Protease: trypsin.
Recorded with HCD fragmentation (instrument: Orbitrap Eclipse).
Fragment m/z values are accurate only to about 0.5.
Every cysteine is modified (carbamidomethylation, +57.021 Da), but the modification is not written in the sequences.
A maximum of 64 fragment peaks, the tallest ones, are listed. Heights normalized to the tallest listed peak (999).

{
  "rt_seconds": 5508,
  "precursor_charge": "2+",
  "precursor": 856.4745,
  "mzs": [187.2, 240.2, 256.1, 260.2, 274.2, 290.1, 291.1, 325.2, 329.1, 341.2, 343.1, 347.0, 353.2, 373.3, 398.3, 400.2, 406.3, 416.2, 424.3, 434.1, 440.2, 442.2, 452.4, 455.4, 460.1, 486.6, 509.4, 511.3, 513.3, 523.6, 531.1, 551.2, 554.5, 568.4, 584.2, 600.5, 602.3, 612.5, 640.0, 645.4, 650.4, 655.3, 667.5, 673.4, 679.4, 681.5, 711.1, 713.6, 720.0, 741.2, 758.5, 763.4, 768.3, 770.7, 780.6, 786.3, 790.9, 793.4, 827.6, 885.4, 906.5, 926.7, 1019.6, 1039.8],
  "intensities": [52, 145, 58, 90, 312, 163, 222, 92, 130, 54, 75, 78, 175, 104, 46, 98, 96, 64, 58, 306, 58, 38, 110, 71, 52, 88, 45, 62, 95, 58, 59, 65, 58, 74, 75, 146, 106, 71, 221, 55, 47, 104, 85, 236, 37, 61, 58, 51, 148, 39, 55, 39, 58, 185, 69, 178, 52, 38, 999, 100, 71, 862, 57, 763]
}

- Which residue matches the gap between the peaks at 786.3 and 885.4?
  The gap comes to 99.1. The residue that fits is valine (V), residue mass 99.1.

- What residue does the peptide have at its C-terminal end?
  Lysine (K)

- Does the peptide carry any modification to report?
  No, there is none to report.

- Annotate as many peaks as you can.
  260.2 (y2), 373.3 (y3), 486.6 (y4), 600.5 (y5), 713.6 (y6), 770.7 (y7), 827.6 (y8), 926.7 (y9), 1039.8 (y10), 640.0 (y13++), 720.0 (y14++), 274.2 (b3), 434.1 (b4), 602.3 (b6), 673.4 (b7), 786.3 (b8), 885.4 (b9), 256.1 (b3-H2O), 416.2 (b4-H2O), 513.3 (b5-H2O), 584.2 (b6-H2O), 655.3 (b7-H2O), 406.3 (a4), 645.4 (a7), 758.5 (a8)

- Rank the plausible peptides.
  SGECPAALVGGINLLLK
Assignment confidence: 99%
Alternative assignments: none found